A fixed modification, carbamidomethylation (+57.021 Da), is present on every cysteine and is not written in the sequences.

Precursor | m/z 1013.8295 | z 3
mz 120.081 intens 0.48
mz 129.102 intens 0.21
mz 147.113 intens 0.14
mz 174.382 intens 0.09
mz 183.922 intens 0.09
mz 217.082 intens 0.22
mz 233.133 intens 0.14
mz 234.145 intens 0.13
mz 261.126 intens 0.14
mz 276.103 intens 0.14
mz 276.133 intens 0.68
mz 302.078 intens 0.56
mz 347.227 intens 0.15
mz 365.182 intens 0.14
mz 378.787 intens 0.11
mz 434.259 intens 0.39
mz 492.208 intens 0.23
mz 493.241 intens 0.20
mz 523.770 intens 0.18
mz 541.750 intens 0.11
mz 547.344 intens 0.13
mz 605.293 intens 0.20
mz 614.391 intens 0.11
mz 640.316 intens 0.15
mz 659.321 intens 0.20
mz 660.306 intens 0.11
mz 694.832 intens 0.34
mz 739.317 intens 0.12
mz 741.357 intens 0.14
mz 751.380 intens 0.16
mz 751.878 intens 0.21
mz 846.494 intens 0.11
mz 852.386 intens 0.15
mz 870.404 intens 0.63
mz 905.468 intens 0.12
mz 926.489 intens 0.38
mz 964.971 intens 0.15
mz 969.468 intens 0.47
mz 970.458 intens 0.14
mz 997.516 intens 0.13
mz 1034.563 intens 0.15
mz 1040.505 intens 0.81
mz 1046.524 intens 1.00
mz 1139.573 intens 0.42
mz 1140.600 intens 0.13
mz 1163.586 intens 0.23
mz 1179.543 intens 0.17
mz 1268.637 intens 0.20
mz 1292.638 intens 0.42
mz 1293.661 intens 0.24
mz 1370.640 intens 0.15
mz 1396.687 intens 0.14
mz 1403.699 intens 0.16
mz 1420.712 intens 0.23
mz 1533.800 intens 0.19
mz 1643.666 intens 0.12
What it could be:
- IKEEQGQIAEAADLM(ox)QEVAVETFGAM(ox)AK, probability 90%
Monoisotopic mass: 3038.4577 Da
Precursor error: +3.0 ppm
Share of listed intensity explained: 42%
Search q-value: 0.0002
Order not fixed by the main ion series: I1-I8, E10-A12, D13-M15, Q16-E17, G24-A25, M26-A27
Fragment ions:
mz 120.081 intens 0.48 imm(F)
mz 129.102 intens 0.21 y1-H2O
mz 147.113 intens 0.14 y1
mz 174.382 intens 0.09 unassigned
mz 183.922 intens 0.09 unassigned
mz 217.082 intens 0.22 unassigned
mz 233.133 intens 0.14 unassigned
mz 234.145 intens 0.13 unassigned
mz 261.126 intens 0.14 unassigned
mz 276.103 intens 0.14 unassigned
mz 276.133 intens 0.68 int(FGA)
mz 302.078 intens 0.56 unassigned
mz 347.227 intens 0.15 unassigned
mz 365.182 intens 0.14 y3
mz 378.787 intens 0.11 unassigned
mz 434.259 intens 0.39 unassigned
mz 492.208 intens 0.23 unassigned
mz 493.241 intens 0.20 y5
mz 523.770 intens 0.18 unassigned
mz 541.750 intens 0.11 unassigned
mz 547.344 intens 0.13 unassigned
mz 605.293 intens 0.20 unassigned
mz 614.391 intens 0.11 unassigned
mz 640.316 intens 0.15 y6
mz 659.321 intens 0.20 unassigned
mz 660.306 intens 0.11 unassigned
mz 694.832 intens 0.34 unassigned
mz 739.317 intens 0.12 unassigned
mz 741.357 intens 0.14 y7
mz 751.380 intens 0.16 unassigned
mz 751.878 intens 0.21 unassigned
mz 846.494 intens 0.11 unassigned
mz 852.386 intens 0.15 y8-H2O
mz 870.404 intens 0.63 y8
mz 905.468 intens 0.12 y9-CH4SO
mz 926.489 intens 0.38 b8
mz 964.971 intens 0.15 unassigned
mz 969.468 intens 0.47 y9
mz 970.458 intens 0.14 unassigned
mz 997.516 intens 0.13 b9
mz 1034.563 intens 0.15 unassigned
mz 1040.505 intens 0.81 y10
mz 1046.524 intens 1.00 unassigned
mz 1139.573 intens 0.42 y11
mz 1140.600 intens 0.13 unassigned
mz 1163.586 intens 0.23 unassigned
mz 1179.543 intens 0.17 unassigned
mz 1268.637 intens 0.20 b12
mz 1292.638 intens 0.42 unassigned
mz 1293.661 intens 0.24 unassigned
mz 1370.640 intens 0.15 unassigned
mz 1396.687 intens 0.14 y13
mz 1403.699 intens 0.16 unassigned
mz 1420.712 intens 0.23 unassigned
mz 1533.800 intens 0.19 unassigned
mz 1643.666 intens 0.12 unassigned

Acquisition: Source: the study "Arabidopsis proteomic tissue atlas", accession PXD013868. The sample material stems from Arabidopsis thaliana. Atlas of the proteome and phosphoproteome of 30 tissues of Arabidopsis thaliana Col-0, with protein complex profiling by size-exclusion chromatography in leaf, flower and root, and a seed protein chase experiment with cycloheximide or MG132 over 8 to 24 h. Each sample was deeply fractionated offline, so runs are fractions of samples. The sample: strain: Columbia-0; genotype: wild type. Proteins were proteolysed with trypsin. Instrument used: Q Exactive HF. Fragmentation used: HCD.